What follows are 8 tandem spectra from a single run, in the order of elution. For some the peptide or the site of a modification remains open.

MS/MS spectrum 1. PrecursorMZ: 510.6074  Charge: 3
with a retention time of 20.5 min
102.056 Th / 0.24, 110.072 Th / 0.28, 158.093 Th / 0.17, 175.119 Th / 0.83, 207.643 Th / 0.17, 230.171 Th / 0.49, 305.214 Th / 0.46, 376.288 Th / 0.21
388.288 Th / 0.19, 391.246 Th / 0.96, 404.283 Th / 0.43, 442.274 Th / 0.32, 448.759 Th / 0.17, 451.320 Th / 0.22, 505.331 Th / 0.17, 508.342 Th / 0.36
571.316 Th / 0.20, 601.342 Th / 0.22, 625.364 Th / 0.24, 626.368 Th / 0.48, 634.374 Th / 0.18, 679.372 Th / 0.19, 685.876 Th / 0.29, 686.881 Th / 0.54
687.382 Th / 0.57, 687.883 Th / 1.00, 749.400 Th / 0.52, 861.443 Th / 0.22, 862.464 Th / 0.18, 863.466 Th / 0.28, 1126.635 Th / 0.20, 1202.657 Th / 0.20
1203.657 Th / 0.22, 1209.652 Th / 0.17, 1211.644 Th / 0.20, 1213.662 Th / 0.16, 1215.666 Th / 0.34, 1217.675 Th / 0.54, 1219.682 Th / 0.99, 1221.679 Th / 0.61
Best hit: [TMTpro]-HEQC[Carbamidomethyl]YGK[TMTpro]
Estimated confidence: fairly high
Lower-ranked matches: nothing close
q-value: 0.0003
Fragment matches:
imm(E)	102.056
imm(H)	110.072
intact tag	305.214
b1	442.274
y1	451.320
y2	508.342
b2	571.316

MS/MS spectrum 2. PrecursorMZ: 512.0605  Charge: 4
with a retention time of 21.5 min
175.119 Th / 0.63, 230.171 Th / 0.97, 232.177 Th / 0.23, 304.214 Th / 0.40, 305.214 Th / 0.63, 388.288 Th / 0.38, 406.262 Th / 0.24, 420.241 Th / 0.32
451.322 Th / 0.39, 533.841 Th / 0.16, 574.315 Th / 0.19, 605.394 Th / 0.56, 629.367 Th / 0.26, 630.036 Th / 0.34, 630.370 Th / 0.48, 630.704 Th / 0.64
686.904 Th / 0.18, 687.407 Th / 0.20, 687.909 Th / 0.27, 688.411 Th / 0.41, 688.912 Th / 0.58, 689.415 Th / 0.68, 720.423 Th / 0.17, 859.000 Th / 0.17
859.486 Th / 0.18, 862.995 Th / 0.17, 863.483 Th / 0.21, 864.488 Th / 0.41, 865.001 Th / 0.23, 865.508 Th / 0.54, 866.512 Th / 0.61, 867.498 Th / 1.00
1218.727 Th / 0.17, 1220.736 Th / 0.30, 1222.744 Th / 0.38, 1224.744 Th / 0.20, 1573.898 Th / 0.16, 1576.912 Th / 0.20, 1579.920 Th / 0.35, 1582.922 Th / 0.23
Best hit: [TMTpro]-TVK[TMTpro]EENEK[TMTpro]R
Estimated confidence: fairly high
Lower-ranked matches: nothing close
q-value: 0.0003
Fragment matches:
y1	175.119
y2++	304.214
intact tag	305.214
b1	406.262
b4++	533.841

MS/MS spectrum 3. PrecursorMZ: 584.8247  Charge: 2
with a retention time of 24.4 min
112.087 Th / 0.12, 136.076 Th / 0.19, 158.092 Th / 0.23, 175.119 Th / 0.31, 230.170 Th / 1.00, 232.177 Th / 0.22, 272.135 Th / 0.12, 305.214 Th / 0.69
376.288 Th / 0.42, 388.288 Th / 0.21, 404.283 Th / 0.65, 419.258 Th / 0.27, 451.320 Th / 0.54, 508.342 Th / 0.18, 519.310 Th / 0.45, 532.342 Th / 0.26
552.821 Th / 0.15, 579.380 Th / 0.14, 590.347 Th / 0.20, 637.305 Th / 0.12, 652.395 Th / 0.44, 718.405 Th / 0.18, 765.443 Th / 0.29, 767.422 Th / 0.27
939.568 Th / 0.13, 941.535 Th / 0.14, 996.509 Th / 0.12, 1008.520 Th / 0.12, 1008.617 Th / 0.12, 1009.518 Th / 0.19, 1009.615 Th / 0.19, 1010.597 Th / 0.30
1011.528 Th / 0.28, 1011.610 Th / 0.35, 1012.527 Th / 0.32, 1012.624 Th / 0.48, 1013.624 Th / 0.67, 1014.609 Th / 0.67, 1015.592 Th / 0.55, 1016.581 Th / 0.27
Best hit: [TMTpro]-NIYGQGGR
Estimated confidence: fairly high
Lower-ranked matches: nothing close
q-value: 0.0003
Fragment matches:
imm(R-NH3)	112.087
imm(Y)	136.076
y1-NH3	158.092
y1	175.119
y3-NH3	272.135
intact tag	305.214
b1	419.258
b2	532.342
y6	637.305

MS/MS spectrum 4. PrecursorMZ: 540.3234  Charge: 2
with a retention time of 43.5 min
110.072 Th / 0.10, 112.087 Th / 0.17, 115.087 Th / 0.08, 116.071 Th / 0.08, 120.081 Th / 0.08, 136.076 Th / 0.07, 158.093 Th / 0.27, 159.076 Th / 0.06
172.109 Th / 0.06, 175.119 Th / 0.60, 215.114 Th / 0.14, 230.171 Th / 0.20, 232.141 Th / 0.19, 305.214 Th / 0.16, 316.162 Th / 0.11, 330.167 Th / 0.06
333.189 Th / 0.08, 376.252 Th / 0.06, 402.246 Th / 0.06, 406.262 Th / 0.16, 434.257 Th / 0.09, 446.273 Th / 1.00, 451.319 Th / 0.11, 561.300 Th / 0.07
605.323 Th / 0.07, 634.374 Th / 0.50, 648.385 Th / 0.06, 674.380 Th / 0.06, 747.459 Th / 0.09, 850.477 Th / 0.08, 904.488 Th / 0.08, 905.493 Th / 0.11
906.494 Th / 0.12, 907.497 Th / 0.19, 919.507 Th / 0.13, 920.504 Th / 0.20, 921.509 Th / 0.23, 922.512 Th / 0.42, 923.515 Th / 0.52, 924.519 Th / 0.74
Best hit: [TMTpro]-TIDLTGR
Estimated confidence: high
Lower-ranked matches: nothing close
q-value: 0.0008
Fragment matches:
imm(R-NH3)	112.087
y1-NH3	158.093
int TG	159.076
y1	175.119
y2-NH3	215.114
y2	232.141
intact tag	305.214
y3-NH3	316.162
int DLT	330.167
y3	333.189
b1	406.262
y4	446.273
y5	561.300
b3	634.374
y6	674.380
b4	747.459

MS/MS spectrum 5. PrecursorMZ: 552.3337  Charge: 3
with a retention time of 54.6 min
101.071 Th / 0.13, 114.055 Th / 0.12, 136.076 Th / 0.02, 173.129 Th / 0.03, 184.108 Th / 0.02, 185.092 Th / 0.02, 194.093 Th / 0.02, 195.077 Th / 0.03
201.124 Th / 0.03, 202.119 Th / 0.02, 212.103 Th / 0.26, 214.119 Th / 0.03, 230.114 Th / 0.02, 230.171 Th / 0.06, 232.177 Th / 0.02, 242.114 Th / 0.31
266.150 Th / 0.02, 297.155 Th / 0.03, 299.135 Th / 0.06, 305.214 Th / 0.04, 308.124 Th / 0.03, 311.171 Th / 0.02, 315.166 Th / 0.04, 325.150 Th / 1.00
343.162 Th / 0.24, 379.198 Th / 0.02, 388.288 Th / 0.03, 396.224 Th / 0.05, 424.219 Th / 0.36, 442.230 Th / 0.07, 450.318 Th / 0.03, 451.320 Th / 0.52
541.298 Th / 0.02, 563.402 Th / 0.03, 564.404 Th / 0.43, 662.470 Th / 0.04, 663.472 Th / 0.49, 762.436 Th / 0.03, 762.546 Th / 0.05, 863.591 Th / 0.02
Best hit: [TMTpro]-VTEQVLTEK[TMTpro]
Estimated confidence: low
Lower-ranked matches: nothing close
Fragment matches:
imm(Q)	101.071
intact tag	305.214
y1	451.320
b4	762.436

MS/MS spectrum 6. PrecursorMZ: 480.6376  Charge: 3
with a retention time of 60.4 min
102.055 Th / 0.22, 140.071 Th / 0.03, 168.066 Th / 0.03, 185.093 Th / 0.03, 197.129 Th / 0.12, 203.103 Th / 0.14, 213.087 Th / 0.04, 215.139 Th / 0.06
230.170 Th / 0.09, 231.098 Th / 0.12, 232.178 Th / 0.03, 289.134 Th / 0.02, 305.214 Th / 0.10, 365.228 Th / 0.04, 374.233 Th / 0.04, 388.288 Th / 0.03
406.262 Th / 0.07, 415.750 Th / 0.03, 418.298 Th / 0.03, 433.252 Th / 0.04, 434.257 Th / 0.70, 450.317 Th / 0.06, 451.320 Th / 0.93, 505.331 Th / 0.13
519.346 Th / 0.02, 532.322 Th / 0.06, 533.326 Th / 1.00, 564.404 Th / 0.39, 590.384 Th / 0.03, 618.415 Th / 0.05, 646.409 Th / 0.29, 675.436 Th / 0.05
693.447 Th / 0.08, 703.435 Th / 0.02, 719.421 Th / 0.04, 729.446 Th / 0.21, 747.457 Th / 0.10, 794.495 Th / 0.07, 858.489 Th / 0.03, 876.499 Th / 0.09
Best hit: [TMTpro]-EVITELK[TMTpro]
Estimated confidence: low
Lower-ranked matches: [TMTpro]-EVLTELK[TMTpro] - low
Fragment matches under the best match:
imm(E)	102.055
int IT-H2O	197.129
int TE-CO	203.103
int TE-H2O	213.087
int IT	215.139
int TE	231.098
intact tag	305.214
a1	406.262
b1	434.257
y1	451.320
a2	505.331
b2	533.326
y2	564.404
a3	618.415
b3	646.409
y3-H2O	675.436
y3	693.447
b4-H2O	729.446
b4	747.457
y4	794.495
b5-H2O	858.489
b5	876.499

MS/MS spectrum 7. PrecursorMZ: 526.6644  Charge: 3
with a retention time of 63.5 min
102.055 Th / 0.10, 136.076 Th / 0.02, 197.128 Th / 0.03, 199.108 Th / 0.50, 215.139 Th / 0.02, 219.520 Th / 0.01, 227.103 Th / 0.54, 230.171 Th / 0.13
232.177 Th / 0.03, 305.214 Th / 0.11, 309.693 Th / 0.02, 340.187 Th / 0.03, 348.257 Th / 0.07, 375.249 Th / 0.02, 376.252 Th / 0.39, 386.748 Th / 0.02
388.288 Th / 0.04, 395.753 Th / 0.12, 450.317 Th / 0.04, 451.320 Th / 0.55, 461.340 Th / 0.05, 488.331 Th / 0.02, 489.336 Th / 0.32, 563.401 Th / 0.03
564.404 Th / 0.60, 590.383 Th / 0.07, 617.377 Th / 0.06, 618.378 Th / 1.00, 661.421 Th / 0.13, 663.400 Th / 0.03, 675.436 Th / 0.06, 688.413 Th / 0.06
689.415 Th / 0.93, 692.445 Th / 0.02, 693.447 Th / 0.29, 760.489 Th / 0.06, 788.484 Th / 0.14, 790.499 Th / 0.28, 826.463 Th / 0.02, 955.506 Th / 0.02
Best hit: [TMTpro]-AIEAVPELK[TMTpro]
Estimated confidence: high
Lower-ranked matches: nothing close
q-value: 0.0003
Fragment matches:
imm(E)	102.055
int VP	197.128
int PE-CO	199.108
int PE	227.103
intact tag	305.214
int PEL	340.187
a1	348.257
b1	376.252
y4-H2O++	386.748
y4++	395.753
y1	451.320
a2	461.340
b2	489.336
y2	564.404
a3	590.383
b3	618.378
a4	661.421
y3-H2O	675.436
b4	689.415
y3	693.447
a5	760.489
b5	788.484
y4	790.499

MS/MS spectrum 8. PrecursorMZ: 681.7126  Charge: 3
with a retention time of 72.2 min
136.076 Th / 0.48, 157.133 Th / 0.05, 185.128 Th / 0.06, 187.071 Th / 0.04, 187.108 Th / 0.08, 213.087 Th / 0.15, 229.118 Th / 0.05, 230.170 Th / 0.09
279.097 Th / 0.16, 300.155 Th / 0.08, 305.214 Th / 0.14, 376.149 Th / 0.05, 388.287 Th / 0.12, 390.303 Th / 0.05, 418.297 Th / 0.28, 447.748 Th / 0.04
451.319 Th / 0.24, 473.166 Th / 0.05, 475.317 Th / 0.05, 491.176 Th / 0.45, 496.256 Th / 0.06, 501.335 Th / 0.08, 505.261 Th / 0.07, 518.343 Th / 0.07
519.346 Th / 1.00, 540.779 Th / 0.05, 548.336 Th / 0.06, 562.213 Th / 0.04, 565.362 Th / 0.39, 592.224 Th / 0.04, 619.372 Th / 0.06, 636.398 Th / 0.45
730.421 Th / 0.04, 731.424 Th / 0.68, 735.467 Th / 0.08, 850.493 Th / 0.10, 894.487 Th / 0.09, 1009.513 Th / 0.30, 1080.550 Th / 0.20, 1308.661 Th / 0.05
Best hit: [TMTpro]-LTPDYDALDVANK[TMTpro]
Estimated confidence: high
Lower-ranked matches: nothing close
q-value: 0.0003
Fragment matches:
imm(Y)	136.076
int AL-CO	157.133
int AL	185.128
int DA	187.071
int PD	213.087
int LD	229.118
int DY	279.097
int DAL	300.155
intact tag	305.214
int PDY	376.149
a1	390.303
b1	418.297
y1	451.319
int PDYD	491.176
b2-H2O	501.335
b2	519.346
y2-NH3	548.336
int PDYDA	562.213
y2	565.362
y3-NH3	619.372
y3	636.398
b4	731.424
y4	735.467
y5	850.493
b5	894.487
b6	1009.513
b7	1080.550
b9	1308.661

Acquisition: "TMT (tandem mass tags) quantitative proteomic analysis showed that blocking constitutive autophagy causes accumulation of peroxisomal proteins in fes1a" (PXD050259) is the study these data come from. Taxonomy: Arabidopsis thaliana. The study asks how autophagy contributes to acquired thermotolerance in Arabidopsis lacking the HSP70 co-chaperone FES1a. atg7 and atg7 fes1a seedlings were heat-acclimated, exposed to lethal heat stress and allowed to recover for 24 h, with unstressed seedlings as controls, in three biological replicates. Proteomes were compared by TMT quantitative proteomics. Sample details: material: seedlings; medium: MS solid medium. Cleaved with trypsin. MS/MS on Q Exactive HF, fragmentation by HCD.